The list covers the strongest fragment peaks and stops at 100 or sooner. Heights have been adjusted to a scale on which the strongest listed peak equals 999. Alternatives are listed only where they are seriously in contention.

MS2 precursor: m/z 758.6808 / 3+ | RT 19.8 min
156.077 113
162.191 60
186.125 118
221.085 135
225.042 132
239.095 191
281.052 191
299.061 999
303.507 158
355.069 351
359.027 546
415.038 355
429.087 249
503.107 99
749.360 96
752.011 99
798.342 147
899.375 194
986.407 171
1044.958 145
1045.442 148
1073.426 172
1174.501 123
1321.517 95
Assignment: GKSSSYSKQFTSSTSYNRGDS
Confidence: highly likely, 90%
Modified residues: none; Elemental formula: C94H144N28O38; Monoisotopic mass: 2273.0196 Da; Matched intensity: 18%; Backbone bonds with an ion: 5 of 20; Protein: Fibrinogen alpha chain (FGA, P02671); Protein's organism: Homo sapiens; Precursor neutral mass: 2273.021 Da; Order taken from the database: G1-K2, S3-F10, T11-S12, S15-S21
Ions assigned:
798.342	y7
899.375	y8
986.407	y9
1174.501	y11
1044.958	y19(2+)
186.125	b2

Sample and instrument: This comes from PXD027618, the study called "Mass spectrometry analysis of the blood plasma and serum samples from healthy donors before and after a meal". The sample originates from Homo sapiens. The sample: material: blood serum; clinical group: healthy; extract: endogenous peptides (below 10 kDa ultrafiltrate, C18 desalted). Undigested sample; no protease applied. Source instrument: Q Exactive HF.